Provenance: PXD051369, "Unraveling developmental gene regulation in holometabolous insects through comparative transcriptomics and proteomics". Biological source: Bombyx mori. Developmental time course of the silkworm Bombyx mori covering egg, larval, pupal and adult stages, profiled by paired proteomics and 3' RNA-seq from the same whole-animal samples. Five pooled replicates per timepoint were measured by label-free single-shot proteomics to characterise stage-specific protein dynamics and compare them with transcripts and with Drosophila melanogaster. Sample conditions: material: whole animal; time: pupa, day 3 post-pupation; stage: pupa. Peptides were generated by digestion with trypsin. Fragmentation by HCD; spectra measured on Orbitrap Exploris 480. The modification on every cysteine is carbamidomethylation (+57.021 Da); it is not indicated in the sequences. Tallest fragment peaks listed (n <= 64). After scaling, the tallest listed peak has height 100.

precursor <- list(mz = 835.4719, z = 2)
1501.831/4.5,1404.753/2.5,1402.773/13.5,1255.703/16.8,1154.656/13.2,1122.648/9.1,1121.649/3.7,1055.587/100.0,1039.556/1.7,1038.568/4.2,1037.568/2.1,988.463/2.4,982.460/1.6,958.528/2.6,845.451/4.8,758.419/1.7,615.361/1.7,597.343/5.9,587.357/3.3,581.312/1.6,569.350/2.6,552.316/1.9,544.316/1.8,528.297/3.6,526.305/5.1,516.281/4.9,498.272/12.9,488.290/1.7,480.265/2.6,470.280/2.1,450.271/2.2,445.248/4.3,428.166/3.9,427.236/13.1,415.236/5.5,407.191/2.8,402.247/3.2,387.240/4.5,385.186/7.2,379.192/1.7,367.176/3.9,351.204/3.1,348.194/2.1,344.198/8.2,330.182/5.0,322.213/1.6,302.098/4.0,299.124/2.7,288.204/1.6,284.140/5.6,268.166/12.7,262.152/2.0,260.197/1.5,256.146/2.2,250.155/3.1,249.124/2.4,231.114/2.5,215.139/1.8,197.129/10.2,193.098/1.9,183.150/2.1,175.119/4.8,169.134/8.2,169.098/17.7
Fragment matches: 175.119 is y1, 288.204 is y2, 402.247 is y3, 758.419 is y6, 845.451 is y7, 958.528 is y8, 1055.587 is y9, 528.297 is y9++, 1154.656 is y10, 1255.703 is y11, 1402.773 is y12, 1501.831 is y13, 169.098 is b2, 268.166 is b3, 415.236 is b4, 516.281 is b5, 1037.568 is y9-H2O, 1038.568 is y9-NH3, 250.155 is b3-H2O, 498.272 is b5-H2O, 597.343 is b6-H2O, 387.240 is a4, 488.290 is a5, 169.134 is int(PV-CO), 197.129 is int(PV), 231.114 is int(FT-H2O), 249.124 is int(FT), 330.182 is int(VFT-H2O), 344.198 is int(PVF), 348.194 is int(VFT), 445.248 is int(PVFT), 544.316 is int(PVFTV)
Candidate: APVFTVPLSNIENLR, very strong, 99%
Modified residues: none
Formula: C76H124N20O22
Calculated monoisotopic mass: 1668.9199 Da
Cleavages seen: 11 of 14
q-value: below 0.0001
Protein: KETTIN (Bmkettin, Q8T103)
Protein positions: 3421-3435
Species: Bombyx mori
Measured neutral mass: 1668.929 Da
Residues the ladder does not order: A1-P2, N10-E12